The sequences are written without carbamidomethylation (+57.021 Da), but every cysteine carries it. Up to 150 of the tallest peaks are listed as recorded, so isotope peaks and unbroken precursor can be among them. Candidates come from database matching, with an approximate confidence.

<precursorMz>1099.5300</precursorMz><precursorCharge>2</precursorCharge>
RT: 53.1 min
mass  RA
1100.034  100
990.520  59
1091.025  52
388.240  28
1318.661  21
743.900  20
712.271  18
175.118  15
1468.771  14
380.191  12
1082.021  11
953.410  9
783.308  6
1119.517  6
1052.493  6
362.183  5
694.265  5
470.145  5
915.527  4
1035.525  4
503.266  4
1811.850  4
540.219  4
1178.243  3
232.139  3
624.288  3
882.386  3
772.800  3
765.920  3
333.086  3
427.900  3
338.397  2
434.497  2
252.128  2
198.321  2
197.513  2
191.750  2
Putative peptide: ELHCGDAVAVSTGGLVEDGRR
Probability: 0.99
Modifications: only the fixed ones
Calculated mass: 2197.0546 Da
Error: -4.2 ppm
Matched intensity: 45%
Cleavages seen: 8 of 20
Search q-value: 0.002
Residues whose order the peaks leave open: E1-H3, G5-D6, V8-A9, V10-E17, G19-R20
Annotation:
175.118 y1
333.086 int(CGD)
362.183 b3-H2O
380.191 b3
388.240 y3
470.145 int(HCGD)
503.266 y4
540.219 b4
694.265 b6-H2O
712.271 b6
743.900 y15++
783.308 b7
953.410 b9
1091.025 prec-NH3++
1468.771 y15-H2O

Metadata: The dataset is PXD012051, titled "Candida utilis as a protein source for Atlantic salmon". The sample is from Salmo salar. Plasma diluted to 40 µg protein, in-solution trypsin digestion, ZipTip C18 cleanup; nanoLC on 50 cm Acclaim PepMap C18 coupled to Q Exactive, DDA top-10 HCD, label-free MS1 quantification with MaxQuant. Experimental condition: material: blood plasma. Proteins were cut into peptides with trypsin. Which instrument? Q Exactive.